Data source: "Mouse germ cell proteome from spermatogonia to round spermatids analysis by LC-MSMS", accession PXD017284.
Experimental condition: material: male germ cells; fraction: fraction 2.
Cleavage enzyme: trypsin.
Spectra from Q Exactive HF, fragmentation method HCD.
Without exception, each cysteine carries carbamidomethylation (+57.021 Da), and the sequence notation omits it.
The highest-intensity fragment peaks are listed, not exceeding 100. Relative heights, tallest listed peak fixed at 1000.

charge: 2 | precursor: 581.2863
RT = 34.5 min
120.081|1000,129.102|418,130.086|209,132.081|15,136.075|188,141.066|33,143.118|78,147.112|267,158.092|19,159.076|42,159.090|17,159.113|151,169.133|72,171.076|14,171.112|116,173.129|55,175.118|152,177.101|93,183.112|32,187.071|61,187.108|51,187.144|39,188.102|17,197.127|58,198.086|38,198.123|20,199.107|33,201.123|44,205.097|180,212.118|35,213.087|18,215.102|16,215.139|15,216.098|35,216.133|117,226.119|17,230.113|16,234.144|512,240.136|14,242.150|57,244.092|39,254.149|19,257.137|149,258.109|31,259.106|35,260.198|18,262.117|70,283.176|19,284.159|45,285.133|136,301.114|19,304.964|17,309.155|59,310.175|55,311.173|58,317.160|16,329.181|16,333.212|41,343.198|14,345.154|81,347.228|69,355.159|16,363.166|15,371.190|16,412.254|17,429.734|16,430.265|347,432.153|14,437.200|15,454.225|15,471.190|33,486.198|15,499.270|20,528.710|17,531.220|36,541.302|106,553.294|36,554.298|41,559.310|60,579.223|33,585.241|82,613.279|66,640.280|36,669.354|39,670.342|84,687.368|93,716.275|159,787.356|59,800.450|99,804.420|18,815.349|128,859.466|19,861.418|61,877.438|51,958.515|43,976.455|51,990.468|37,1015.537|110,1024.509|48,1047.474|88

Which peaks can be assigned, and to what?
{"147.112": "y1 +K", "234.144": "y2 +S", "347.228": "y3 +I", "877.438": "y8", "1024.509": "y9 +F", "285.133": "b2 +HF", "471.190": "b4 +GE", "585.241": "b5 +N", "716.275": "b6 +M", "815.349": "b7 +V", "129.102": "y1-H2O", "130.086": "y1-NH3", "216.133": "y2-H2O", "257.137": "a2", "787.356": "a7", "301.114": "int. GEN", "432.153": "int. GENM", "120.081": "imm F"}

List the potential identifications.
#1 HFGENMVISK [0.99]

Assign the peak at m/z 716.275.
m/z 716.275 is identified as b6, representing the first 6 residues (HFGENM), charge 1+.

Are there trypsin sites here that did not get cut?
Zero.